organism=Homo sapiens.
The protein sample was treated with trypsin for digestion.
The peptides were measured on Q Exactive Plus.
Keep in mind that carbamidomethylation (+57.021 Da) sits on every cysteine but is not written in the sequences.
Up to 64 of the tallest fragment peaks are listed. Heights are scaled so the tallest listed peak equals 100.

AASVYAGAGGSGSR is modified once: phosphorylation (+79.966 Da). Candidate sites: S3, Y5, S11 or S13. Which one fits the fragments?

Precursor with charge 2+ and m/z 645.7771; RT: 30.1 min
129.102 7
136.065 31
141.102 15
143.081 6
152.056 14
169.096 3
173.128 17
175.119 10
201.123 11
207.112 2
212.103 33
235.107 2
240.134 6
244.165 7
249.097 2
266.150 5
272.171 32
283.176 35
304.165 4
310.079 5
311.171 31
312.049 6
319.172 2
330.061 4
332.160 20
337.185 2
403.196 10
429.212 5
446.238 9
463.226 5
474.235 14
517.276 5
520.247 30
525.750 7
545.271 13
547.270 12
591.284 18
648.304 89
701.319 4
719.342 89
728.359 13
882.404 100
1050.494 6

It sits on S3: AAS(+79.97)VYAGAGGSGSR. The evidence from b3 at 310.079 and y10 at 882.404 fits S3 and not Y5. Ion(s) y8 at 648.304, y9 at 719.342 and y10 at 882.404: match for S3, no match for S11. Ion evidence (y8 at 648.304, y9 at 719.342 and y10 at 882.404) fits S3, not S13.

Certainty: 0.99
Ions assigned:
143.08	b2
175.12	y1
207.11	internal YA-CO
212.10	b3-H3PO4
235.11	internal YA
310.08	b3
311.17	b4-H3PO4
319.17	y3
463.23	y5
474.24	b5-H3PO4
520.25	y6
525.75	y12-H3PO4²⁺
545.27	b6-H3PO4
591.28	y7
648.30	y8
719.34	y9
882.40	y10
1050.49	y12-H3PO4